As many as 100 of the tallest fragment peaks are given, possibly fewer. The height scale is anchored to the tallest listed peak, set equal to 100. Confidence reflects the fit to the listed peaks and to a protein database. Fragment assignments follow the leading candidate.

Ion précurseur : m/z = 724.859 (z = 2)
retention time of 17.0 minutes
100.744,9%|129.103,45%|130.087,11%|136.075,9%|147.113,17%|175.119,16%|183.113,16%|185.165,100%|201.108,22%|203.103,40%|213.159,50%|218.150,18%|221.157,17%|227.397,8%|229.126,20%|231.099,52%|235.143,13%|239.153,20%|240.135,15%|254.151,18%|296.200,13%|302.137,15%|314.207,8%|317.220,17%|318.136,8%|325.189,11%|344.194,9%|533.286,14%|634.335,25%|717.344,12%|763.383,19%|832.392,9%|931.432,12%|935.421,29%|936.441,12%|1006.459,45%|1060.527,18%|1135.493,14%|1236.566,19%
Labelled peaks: 147.113 [y1 +K], 218.150 [y2 +A], 317.220 [y3 +V], 533.286 [y5 +TD], 634.335 [y6 +T], 763.383 [y7 +E], 935.421 [y9 +GD], 1006.459 [y10 +A], 1135.493 [y11 +E], 1236.566 [y12 +T], 213.159 [b2 +LV], 314.207 [b3 +T], 129.103 [y1-H2O], 130.087 [y1-NH3], 296.200 [b3-H2O], 185.165 [a2], 203.103 [internal-TT], 231.099 [internal-TE]
Candidates, best first:
1) LVTEAGDETTDVAK: 99%
Share of listed intensity explained: 65% | Backbone bonds with an ion: 10 of 13 | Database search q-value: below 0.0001 | From protein: Oligopeptide-binding protein AliA (aliA, P35592) | Protein positions: 551-564 | Taxon: Streptococcus pneumoniae | Order not fixed by the main ion series: L1-V2, G6-D7, T10-D11

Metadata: The study's record names Streptococcus pneumoniae TIGR4 and Streptococcus pneumoniae D39. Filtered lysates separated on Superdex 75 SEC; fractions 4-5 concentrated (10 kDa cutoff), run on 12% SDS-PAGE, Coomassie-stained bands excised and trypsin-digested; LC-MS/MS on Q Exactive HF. Recorded for this sample: strain: TIGR4; genotype: wild type; material: cell lysate; extract: size-exclusion fractions 4-5, >10 kDa, SDS-PAGE band. The enzyme used for digestion was trypsin. MS used: Q Exactive HF.